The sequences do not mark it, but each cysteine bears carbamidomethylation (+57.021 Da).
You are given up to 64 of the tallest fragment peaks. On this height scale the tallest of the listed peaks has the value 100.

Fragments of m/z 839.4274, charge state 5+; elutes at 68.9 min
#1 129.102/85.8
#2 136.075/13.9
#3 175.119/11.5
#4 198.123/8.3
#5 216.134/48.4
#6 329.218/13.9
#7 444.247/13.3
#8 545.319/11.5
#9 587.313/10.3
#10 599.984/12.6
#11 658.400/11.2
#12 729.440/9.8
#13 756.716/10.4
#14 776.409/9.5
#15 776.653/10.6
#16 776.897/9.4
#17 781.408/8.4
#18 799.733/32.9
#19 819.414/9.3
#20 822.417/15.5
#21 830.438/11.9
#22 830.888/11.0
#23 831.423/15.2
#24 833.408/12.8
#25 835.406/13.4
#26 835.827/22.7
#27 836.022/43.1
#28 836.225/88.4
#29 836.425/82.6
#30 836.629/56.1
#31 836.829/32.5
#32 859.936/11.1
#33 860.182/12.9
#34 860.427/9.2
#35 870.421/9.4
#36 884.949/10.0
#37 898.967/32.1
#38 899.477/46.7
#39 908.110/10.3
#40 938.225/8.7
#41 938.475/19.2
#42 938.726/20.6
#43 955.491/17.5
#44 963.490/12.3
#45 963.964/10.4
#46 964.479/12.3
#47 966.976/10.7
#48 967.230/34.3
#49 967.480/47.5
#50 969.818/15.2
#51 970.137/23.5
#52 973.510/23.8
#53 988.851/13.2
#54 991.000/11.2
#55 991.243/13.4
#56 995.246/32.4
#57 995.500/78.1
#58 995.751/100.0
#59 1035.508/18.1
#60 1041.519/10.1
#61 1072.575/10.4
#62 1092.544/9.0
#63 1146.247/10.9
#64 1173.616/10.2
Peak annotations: 136.08 -> Imm-Y, 175.12 -> y1, 198.12 -> b2-H2O, 216.13 -> b2, 329.22 -> b3, 444.25 -> b4, 545.32 -> y4, 587.31 -> y10++, 658.40 -> y5, 729.44 -> y6, 756.72 -> b20+++, 799.73 -> b21+++, 835.83 -> p-H2O^5, 836.02 -> p-NH3^5, 836.23 -> p-NH3^5 isotope, 836.43 -> p-NH3^5 2nd isotope, 836.63 -> p-NH3^5 3rd isotope, 898.97 -> y16++, 899.48 -> y16++ isotope, 955.49 -> y8-H2O, 963.49 -> y17++, 969.82 -> b26+++, 973.51 -> y8, 1072.58 -> y9, 1173.62 -> y10
ID: SKLDSQVYGDHTSQITKEHLEPNLEGLTVDEAIQNKR (prob. 0.90)
Chemical formula: C179H290N52O64 | Calculated monoisotopic mass: 4192.1036 Da | Error: -0.7 ppm | Cleavages seen: 13 of 36 | Precursor neutral mass: 4192.101 Da | Residues whose order the peaks leave open: S1-K2, S5-L20, P22-G26, D30-E31, Q34-K36

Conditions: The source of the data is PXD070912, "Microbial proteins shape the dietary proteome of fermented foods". Experimental condition: material: tempeh; extract: SDS lysate, S-Trap tryptic peptides. Enzyme: trypsin. The measurements used Orbitrap Exploris 480 as the mass spectrometer and HCD for fragmentation.